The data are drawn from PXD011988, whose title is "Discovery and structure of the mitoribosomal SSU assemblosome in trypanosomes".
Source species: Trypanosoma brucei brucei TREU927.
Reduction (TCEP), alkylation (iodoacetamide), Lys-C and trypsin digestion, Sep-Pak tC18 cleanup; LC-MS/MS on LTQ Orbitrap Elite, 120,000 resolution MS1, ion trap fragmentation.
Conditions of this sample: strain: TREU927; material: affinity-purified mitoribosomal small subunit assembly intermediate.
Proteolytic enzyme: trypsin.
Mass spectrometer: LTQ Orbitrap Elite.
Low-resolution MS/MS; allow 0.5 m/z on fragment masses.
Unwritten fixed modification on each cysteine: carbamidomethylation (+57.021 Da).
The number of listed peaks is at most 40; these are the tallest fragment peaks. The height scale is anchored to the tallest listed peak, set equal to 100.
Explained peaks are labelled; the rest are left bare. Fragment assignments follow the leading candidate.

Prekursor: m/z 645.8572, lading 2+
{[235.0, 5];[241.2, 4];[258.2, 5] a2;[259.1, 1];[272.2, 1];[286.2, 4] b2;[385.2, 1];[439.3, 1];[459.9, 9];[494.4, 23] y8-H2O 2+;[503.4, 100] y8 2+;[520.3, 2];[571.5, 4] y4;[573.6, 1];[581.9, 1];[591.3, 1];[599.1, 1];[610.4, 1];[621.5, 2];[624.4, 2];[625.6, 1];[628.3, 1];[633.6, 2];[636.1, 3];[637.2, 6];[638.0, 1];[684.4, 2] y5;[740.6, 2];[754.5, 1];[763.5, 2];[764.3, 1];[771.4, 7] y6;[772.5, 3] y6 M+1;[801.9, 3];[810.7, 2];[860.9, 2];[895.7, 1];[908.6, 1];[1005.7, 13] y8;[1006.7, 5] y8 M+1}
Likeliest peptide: WVPHSLWLPR, probability 99%
Monoisotopic mass: 1289.7033 Da
Matched intensity: 72%
Bond coverage: 4 of 9
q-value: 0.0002
Taxon: Trypanosoma brucei
Order not shown by the fragments: W1-V2, P3-H4, W7-R10